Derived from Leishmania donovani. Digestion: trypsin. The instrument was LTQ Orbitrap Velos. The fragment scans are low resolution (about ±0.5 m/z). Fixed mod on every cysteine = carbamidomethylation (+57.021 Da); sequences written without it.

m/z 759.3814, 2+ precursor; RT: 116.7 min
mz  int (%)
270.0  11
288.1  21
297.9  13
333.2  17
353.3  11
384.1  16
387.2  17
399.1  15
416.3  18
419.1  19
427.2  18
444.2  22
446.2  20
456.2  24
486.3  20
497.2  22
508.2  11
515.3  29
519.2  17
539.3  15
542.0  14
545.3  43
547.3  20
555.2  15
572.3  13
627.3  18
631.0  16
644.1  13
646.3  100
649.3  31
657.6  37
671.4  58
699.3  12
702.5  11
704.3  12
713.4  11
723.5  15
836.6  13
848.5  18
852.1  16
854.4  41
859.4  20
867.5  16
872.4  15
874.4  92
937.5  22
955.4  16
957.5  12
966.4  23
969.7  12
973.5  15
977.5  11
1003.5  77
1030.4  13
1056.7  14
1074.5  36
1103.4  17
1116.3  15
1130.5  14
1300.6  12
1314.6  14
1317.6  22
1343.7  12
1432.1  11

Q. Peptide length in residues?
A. It contains 13 residues.

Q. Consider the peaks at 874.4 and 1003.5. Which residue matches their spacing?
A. The peaks are 129.1 apart, matching glutamate (E) with residue mass 129.0.

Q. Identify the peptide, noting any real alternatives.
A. SIDQAEDLTEQLR
Conf.: secure, 99%
Competing matches: n/a

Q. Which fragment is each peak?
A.
288.1,y2 or a3
416.3,y3
427.2,b4-NH3
444.2,b4
497.2,b5-H2O
515.3,b5
545.3,y4
627.3,b6-NH3
644.1,b6
646.3,y5
854.4,b8-H2O
872.4,b8
874.4,y7
955.4,b9-H2O
973.5,b9
1003.5,y8
1074.5,y9
1317.6,y11
1343.7,b12

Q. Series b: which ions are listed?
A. b4, b5, b6, b8, b9 and b12.

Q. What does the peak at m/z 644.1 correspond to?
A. The peak at m/z 644.1 belongs to b6, i.e. the first 6 residues (SIDQAE), charge 1+.

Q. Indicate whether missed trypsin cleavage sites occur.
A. Zero.

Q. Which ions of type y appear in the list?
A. y3, y4, y5, y7, y8, y9 and y11.